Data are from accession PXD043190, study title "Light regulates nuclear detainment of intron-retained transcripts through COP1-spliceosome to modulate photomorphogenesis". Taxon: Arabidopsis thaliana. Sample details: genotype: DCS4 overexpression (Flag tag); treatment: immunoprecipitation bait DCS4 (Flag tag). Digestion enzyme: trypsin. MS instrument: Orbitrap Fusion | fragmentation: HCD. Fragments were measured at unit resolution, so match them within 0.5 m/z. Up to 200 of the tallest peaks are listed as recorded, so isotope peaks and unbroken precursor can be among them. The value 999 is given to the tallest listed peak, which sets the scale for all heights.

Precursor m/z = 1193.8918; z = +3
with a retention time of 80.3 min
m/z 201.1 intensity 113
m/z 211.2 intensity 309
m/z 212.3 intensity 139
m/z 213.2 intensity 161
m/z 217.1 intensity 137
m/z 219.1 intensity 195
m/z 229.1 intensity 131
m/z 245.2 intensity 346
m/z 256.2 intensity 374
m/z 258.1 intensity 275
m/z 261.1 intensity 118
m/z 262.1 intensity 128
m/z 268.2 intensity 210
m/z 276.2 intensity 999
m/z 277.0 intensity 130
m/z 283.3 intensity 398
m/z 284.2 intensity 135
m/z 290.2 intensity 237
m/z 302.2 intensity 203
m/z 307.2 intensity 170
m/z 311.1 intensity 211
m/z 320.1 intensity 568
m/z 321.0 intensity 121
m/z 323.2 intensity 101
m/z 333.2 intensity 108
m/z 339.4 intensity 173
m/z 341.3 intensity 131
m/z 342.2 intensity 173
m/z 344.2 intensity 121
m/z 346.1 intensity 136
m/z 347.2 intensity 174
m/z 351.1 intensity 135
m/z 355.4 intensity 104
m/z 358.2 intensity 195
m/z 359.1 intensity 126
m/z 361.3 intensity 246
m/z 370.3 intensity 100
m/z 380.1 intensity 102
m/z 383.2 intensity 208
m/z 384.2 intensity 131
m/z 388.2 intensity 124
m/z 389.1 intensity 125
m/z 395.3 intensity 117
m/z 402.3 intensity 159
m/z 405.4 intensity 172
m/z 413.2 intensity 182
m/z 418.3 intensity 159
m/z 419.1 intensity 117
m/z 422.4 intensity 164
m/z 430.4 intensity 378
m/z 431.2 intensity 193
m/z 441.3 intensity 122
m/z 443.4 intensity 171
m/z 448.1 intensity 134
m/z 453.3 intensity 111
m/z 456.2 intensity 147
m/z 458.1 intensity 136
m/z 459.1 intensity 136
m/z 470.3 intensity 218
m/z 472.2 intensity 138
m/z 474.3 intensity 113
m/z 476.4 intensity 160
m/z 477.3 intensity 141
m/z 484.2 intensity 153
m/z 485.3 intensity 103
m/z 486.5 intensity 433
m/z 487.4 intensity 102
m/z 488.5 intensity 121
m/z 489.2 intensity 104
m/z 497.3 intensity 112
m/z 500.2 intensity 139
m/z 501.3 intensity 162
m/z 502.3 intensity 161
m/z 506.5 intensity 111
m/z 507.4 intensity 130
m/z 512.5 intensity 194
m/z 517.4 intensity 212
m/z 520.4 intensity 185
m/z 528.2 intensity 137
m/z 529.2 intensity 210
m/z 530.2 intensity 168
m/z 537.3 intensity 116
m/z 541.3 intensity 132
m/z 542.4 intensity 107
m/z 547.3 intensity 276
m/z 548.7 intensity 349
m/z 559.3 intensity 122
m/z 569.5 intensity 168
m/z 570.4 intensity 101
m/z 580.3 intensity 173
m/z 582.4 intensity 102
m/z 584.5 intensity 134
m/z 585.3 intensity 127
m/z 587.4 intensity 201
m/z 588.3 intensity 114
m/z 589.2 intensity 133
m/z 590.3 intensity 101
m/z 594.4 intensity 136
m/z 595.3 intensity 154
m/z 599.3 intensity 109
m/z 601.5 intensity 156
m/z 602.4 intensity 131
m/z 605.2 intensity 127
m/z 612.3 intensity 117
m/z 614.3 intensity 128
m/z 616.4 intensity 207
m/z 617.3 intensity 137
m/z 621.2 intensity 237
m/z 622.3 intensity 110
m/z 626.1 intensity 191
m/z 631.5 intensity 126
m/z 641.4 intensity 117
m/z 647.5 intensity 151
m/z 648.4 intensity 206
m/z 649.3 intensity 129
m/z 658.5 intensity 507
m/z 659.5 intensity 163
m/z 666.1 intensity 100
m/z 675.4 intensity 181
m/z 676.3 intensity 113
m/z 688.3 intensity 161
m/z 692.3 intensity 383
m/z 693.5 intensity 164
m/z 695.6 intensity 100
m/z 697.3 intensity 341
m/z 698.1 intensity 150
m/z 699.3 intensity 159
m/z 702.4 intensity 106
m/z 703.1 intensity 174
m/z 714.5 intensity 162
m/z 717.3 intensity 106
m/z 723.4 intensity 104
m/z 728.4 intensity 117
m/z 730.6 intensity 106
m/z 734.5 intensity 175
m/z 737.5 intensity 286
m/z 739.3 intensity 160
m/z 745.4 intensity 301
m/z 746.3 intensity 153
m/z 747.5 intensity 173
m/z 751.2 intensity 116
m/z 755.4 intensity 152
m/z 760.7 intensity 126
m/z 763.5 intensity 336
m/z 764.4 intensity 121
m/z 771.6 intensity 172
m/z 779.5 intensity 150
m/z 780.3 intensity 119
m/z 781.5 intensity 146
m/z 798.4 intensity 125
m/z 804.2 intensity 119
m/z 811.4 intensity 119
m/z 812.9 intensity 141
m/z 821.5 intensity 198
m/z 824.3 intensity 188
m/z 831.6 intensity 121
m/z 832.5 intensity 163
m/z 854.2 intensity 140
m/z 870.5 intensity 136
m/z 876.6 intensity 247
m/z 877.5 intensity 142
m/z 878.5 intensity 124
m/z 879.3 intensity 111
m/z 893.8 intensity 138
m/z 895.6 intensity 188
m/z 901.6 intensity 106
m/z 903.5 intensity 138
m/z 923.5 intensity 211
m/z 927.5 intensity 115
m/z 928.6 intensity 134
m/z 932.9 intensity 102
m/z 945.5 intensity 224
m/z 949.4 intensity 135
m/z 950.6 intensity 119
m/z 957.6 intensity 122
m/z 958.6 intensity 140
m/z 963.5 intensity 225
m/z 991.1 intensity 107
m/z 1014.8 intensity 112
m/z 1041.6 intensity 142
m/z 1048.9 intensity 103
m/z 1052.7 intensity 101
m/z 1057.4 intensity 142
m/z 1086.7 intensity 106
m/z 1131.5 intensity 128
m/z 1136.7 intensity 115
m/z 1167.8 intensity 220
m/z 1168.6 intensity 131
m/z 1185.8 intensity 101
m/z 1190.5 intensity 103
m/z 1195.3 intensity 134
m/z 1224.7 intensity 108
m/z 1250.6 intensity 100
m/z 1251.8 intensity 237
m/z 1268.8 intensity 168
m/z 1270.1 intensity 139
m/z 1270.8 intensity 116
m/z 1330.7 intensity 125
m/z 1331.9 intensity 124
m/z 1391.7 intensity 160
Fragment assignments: b3 = 290.2, y3-H2O = 302.2, y3 = 320.1, b4 = 418.3, b5 = 547.3, b6 = 648.4, y7 = 658.5, y7 M+1 = 659.5, b7-H2O = 745.4, b7 = 763.5, b7 M+1 = 764.4, b16(2+) or b8 = 876.6, b9-H2O = 945.5, b9 or y18(2+) = 963.5, b11 or b20(2+) = 1131.5, b22(2+) = 1224.7
Possible sequences:
- AAFQETDISPANFVYPLFIHEGEEDTPIGAM(+15.99)PG (confidence 90%)
Mods: oxidation on M31; Molecular formula: C162H235N37O53S; Calculated mass: 3578.6552 Da; Error: -0.4 ppm; Share of listed intensity explained: 12%; Bonds covered: 8 of 32; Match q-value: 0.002; Protein match: Delta-aminolevulinic acid dehydratase 1, chloroplastic (HEMB1, Q9SFH9); Species: Arabidopsis thaliana; Observed mass: 3578.654 Da; Peptide ends: one end was not made by the enzyme